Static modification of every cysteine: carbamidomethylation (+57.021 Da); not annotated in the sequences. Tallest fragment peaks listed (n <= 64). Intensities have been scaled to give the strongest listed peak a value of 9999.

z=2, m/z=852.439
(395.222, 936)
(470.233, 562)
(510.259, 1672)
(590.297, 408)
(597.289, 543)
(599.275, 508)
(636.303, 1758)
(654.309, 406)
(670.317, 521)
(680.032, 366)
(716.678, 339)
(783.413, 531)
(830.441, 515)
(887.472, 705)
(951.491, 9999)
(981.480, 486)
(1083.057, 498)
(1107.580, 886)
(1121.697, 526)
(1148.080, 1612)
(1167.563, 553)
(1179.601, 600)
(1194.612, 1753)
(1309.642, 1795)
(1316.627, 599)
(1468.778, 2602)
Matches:
  [-17.0265]-QVALDSGVPAIAEHEGK 99%
Formula: C74H118N20O26 | Calculated mass: 1702.8526 Da | Intensity explained: 64% | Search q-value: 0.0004 | Order not shown by the fragments: Q1-L4, P9-I11, H14-K17
Assigned peaks: y9 951.491, y13 1309.642, b7-H2O 636.303, y12 1194.612, b5 510.259, y11 1107.580, y4 470.233, b6 597.289, y6 670.317, y5 599.275, b7 654.309

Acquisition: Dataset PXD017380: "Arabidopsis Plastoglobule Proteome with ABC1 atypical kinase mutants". Organism(s): Arabidopsis thaliana. Sample conditions: strain: Col-0; time: 2.5 weeks growth; medium: soil, 16 hour photoperiod. Proteins were proteolysed with trypsin. Recorded on Q Exactive.